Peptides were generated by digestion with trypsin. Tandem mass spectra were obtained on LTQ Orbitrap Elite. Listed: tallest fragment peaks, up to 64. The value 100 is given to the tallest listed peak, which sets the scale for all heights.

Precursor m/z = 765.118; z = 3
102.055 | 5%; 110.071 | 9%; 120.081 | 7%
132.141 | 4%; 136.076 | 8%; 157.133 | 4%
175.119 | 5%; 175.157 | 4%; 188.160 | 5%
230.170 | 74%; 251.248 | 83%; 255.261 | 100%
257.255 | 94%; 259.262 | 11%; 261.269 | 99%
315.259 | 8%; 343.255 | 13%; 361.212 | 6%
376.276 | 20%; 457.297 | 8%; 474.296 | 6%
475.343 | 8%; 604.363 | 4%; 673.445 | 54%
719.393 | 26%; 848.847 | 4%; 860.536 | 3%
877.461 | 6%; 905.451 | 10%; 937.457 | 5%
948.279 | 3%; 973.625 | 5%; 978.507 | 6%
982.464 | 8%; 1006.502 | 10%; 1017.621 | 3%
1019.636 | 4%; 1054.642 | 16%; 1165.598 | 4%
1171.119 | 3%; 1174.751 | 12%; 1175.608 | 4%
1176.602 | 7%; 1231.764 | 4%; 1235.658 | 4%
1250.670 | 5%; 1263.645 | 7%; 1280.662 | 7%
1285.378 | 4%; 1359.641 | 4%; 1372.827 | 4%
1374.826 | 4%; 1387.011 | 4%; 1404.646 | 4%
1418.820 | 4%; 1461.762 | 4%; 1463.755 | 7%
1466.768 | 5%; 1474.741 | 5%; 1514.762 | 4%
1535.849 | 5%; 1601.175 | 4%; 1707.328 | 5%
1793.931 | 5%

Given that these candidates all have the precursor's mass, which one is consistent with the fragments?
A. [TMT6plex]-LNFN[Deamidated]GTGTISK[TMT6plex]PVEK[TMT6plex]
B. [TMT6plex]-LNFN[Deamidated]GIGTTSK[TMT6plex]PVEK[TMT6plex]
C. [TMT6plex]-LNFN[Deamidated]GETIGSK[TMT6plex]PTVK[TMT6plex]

It is C, [TMT6plex]-LNFN[Deamidated]GETIGSK[TMT6plex]PTVK[TMT6plex]. Matched ions (b and y): 7 for A, 6 for B and 12 for C.

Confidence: 0.99
Peaks accounted for:
102.055,immonium E
120.081,immonium F
230.170,intact tag
315.259,a1
343.255,b1
376.276,y1
457.297,b2
475.343,y2
604.363,b3
673.445,y4
719.393,b4
877.461,a6
905.451,b6
978.507,a7
1006.502,b7
1174.751,y7
1176.602,b9
1263.645,b10